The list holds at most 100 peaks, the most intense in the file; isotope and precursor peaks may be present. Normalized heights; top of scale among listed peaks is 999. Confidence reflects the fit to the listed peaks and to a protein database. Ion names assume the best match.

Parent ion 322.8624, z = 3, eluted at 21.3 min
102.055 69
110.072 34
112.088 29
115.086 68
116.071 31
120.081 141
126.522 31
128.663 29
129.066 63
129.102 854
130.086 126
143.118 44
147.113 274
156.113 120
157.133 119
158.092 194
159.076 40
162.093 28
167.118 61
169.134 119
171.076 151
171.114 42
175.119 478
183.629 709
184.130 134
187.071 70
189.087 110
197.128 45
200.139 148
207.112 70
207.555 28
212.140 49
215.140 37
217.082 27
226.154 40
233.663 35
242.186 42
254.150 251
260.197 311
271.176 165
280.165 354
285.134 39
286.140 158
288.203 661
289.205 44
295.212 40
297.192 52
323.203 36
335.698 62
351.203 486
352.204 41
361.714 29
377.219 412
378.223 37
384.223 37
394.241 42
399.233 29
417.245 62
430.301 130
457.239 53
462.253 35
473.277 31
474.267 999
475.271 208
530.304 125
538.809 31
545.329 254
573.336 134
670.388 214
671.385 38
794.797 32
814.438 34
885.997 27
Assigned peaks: 175.119 is y(1) +R | 288.203 is y(2) +L | 417.245 is y(3) +E | 474.267 is y(4) +G | 573.336 is y(5) +V | 670.388 is y(6) +P | 335.698 is y(6)²⁺ | 384.223 is y(7)²⁺ +P | 200.139 is b(2) +AK | 297.192 is b(3) +P | 394.241 is b(4) +P | 158.092 is y(1)-NH3 | 271.176 is y(2)-NH3 | 399.233 is y(3)-H2O | 457.239 is y(4)-NH3 | 280.165 is b(3)-NH3 | 377.219 is b(4)-NH3 | 159.076 is internal GE-CO | 169.134 is internal PV-CO | 187.071 is internal GE | 197.128 is internal PV | 226.154 is internal KP | 254.150 is internal PVG | 286.140 is internal VGE | 351.203 is internal PPVG | 102.055 is immonium E | 112.088 is immonium R-NH3 | 289.205 is y(2)+i | 352.204 is internal PPVG+i | 378.223 is b(4)-NH3+i | 475.271 is y(4)+i
Likeliest peptide: AKPPVGELR
Confidence: very strong, 98%
Modified residues: none; Molecular formula: C43H75N13O12; Error: -0.5 ppm; Bonds covered: 7 of 8; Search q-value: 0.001; Specificity: one end was not made by the enzyme; Residues whose order the peaks leave open: A1-K2

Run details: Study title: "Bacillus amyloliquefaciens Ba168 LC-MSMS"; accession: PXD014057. The sample was taken from Bacillus amyloliquefaciens. Conditions of this sample: strain: Ba168 (CGMCC 6462); material: culture supernatant proteins; medium: inorganic nitrogen medium (glucose, ammonium sulfate); time: 72 h; extract: ammonium sulfate precipitate, tryptic digest. The proteins had been digested by trypsin. Instrument | Q Exactive.